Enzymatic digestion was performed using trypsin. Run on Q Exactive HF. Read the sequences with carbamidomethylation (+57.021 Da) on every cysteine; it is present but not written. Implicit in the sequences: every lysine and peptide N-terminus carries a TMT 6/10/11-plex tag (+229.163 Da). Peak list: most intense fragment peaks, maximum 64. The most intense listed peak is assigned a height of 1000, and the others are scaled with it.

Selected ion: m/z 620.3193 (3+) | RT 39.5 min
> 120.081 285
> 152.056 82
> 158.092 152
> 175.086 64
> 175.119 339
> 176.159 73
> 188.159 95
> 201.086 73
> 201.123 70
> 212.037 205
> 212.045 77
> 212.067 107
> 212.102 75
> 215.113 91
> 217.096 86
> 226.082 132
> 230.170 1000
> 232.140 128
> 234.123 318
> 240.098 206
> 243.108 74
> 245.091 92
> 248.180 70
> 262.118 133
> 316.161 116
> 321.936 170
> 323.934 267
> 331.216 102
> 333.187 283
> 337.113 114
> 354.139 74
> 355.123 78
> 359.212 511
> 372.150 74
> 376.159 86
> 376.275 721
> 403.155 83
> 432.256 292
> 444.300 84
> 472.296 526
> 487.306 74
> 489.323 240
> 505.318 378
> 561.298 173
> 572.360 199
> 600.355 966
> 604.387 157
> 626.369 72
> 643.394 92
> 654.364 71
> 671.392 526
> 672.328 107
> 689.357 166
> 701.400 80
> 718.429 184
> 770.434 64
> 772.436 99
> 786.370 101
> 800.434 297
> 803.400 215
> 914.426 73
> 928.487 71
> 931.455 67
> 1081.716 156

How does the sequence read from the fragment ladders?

The precursor at m/z 620.3193, charge 3+, has a neutral mass of 1857.936 Da.

In the y series, reading runs from the C-terminus and begins at water plus a proton (19.018):
y1 175.119: +156.101 = R
y2 232.140: +57.021 = G
y3 333.187: +101.047 = T
y4 432.256: +99.069 = V
y5 561.298: +129.042 = E
y6 689.357: +128.059 = Q
y7 803.400: +114.043 = N
y8 931.455: +128.055 = Q
From the final y ion to the whole peptide (MH+): 927.49 = an unread stretch

b series, N-terminal residue first, counted from a proton (1.007):
b1 359.212: +358.205 = E with the terminal +229.16
b2 472.296: +113.084 = L/I
b3 600.355: +128.059 = Q
b4 671.392: +71.037 = A
b5 800.434: +129.042 = E
b6 928.487: +128.053 = Q

The peptide comes out as ELQAEQQNQEVTGR, calculated mass 1857.938 Da. The ladders do not distinguish L from I.

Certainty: 0.99
Fragment matches: whole tag at 230.170, b3 at 600.355, b2 at 472.296, b4 at 671.392, b1 at 359.212, y1 at 175.119, b5 at 800.434, y4 at 432.256, y3 at 333.187, y7 at 803.400, a3 at 572.360, y5 at 561.298, y6 at 689.357, y1-17 at 158.092, y2 at 232.140, y3-17 at 316.161, y6-17 at 672.328, a1 at 331.216, y7-17 at 786.370, a5 at 772.436, a4 at 643.394, y2-17 at 215.113, a2 at 444.300, int(NQE) at 372.150, int(QN) at 243.108, int(NQE-18) at 354.139, int(AE) at 201.086, y8-17 at 914.426, b4-17 at 654.364, b6 at 928.487, int(VT) at 201.123, y8 at 931.455